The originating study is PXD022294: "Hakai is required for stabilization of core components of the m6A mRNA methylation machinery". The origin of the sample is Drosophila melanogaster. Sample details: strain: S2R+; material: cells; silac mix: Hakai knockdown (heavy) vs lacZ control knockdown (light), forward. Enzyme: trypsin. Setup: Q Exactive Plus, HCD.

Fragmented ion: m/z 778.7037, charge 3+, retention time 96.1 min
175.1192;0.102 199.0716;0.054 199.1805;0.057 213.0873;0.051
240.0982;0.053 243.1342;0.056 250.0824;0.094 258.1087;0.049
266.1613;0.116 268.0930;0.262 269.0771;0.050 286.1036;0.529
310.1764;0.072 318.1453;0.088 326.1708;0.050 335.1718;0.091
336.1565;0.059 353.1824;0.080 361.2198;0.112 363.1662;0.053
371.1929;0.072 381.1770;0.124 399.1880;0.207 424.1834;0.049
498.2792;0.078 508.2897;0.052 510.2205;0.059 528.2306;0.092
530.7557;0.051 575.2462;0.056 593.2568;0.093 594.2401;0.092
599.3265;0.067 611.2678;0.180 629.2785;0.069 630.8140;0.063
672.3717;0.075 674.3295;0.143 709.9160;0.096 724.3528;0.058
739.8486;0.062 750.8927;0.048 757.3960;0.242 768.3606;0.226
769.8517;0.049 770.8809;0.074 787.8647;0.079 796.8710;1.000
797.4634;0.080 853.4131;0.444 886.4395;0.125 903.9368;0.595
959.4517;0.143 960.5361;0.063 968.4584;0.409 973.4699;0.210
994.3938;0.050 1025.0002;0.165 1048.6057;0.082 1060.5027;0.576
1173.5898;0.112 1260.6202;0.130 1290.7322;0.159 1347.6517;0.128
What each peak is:
175.1192  y_1
361.2198  y_3
498.2792  y_4
599.3265  y_5
757.3960  y_7
886.4395  y_8
973.4699  y_9
1060.5027  y_10
530.7557  y_10^2
1173.5898  y_11
1260.6202  y_12
630.8140  y_12^2
1347.6517  y_13
674.3295  y_13^2
739.8486  y_14^2
768.3606  y_15^2
796.8710  y_16^2
853.4131  y_17^2
903.9368  y_18^2
968.4584  y_19^2
1025.0002  y_20^2
286.1036  b_2
399.1880  b_3
528.2306  b_4
629.2785  b_5
787.8647  y_16-H2O^2
959.4517  y_19-H2O^2
268.0930  b_2-H2O
269.0771  b_2-NH3
381.1770  b_3-H2O
510.2205  b_4-H2O
611.2678  b_5-H2O
724.3528  b_6-H2O
258.1087  a_2
371.1929  a_3
243.1342  internal LE
ID: [Acetyl]-ENLETLGGMSSISSEGTTHSVR (prob. 0.65)
Precursor neutral mass: 2333.089 Da